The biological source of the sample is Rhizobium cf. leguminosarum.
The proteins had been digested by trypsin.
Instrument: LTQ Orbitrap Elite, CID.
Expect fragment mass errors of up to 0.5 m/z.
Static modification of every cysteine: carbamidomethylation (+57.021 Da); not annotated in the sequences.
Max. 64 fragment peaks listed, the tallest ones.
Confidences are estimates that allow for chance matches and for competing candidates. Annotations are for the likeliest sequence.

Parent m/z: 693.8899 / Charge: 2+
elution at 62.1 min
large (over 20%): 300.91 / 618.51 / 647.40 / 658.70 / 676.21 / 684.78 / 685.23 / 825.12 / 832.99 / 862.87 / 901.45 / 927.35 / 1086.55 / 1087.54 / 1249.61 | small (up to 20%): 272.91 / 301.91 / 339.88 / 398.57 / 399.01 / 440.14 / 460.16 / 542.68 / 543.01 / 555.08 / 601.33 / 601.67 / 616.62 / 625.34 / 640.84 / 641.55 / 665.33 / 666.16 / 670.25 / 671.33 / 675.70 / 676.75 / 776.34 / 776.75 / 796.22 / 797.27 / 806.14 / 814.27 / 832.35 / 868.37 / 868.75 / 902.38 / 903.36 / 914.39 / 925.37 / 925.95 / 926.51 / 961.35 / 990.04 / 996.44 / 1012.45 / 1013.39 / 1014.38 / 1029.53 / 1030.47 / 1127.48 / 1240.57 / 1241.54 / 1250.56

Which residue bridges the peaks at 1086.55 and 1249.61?
Observed difference: 163.06. Matching residue: tyrosine (Y). Residue mass: 163.06.

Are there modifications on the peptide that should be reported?
Negative.

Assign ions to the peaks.
y4+ at 460.16, y9+ at 901.45, y10+ at 1029.53, y11+ at 1086.55, y12+ at 1249.61, y12++ at 625.34, b2+ at 300.91, b5+ at 543.01, b8+ at 814.27, b9+ at 927.35, b10+ at 1014.38, b11+ at 1127.48, b12+ at 1240.57, b8-H2O+ at 796.22, b10-H2O+ at 996.44, parent-H2O++ at 684.78, y9+ iso1 at 902.38, y11+ iso1 at 1087.54, b12+ iso1 at 1241.54, y12+ iso1 at 1250.56

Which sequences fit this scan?
HYGQGGTLLSILK - 0.99

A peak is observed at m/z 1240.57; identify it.
For m/z 1240.57, the assignment is b12+: the first 12 residues (HYGQGGTLLSIL), charge 1+.

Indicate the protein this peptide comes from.
ABC transporter (A4A59_27750, A0A154ICN4, Rhizobium leguminosarum), residues 15 to 27 (other genes whose proteins hold it: 7).

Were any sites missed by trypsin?
Missed cleavages: none.

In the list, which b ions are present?
b2, b5, b8, b9, b10, b11 and b12.